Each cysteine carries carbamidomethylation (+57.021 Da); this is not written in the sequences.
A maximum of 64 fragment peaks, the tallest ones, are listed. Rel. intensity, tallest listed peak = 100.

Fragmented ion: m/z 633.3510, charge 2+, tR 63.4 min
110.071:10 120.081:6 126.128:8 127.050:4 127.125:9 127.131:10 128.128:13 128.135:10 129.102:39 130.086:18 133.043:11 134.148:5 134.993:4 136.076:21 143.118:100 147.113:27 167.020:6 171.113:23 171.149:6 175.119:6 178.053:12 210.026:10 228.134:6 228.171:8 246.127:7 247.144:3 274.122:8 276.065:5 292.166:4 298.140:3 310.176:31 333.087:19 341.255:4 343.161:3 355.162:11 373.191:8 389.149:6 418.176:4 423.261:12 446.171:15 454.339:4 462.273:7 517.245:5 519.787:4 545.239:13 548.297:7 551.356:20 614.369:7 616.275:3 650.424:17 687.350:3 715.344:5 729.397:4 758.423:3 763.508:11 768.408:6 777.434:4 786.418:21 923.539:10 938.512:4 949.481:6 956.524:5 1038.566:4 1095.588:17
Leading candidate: GLGDCLVKIYK
Assignment confidence: 99%
Mods: only the fixed ones
Elemental formula: C57H96N14O16S
Monoisotopic mass: 1264.6849 Da
Matched intensity: 70%
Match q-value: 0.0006
Protein: ADP/ATP translocase 2 (Slc25a5, P51881)
Protein positions: 156-166
Species: Mus musculus
Neutral mass: 1264.687 Da
Order not fixed by the main ion series: G1-L2
Ion assignments:
129.102	y1-H2O
130.086	y1-NH3
133.043	C(cam) immonium
136.076	Y immonium
143.118	a2
147.113	y1
171.113	b2
228.134	b3
228.171	VK internal
246.127	CL-CO internal
274.122	CL internal
276.065	DC internal
292.166	y2-H2O
310.176	y2
333.087	GDC internal
341.255	LVK internal
343.161	b4
373.191	CLV internal
389.149	DCL internal
423.261	y3
446.171	LGDC internal
454.339	LVKI internal
462.273	y7 2+
519.787	y8 2+
548.297	y9 2+
551.356	y4
616.275	b6
650.424	y5
687.350	a7
715.344	b7
763.508	y6
923.539	y7
938.512	b9-H2O
956.524	b9
1038.566	y8
1095.588	y9

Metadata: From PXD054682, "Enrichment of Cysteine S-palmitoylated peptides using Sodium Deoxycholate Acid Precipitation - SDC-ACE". Species listed for the study: Acyrthosiphon pisum and Mus musculus. Recorded for this sample: material: tissue membrane protein fraction (pooled TMT mix of six tissues); tmt channels: kidney, heart, brain, liver, brown adipose tissue, white adipose tissue (2 replicates each), tissue mixture; extract: SDC-ACE enriched de-palmitoylated peptides; method: TMTpro labelling, high pH RP fractionation, Orbitrap Exploris 480, HCD; fraction: high pH fraction 01. Proteolytic enzyme: trypsin. Fragmentation mode: HCD.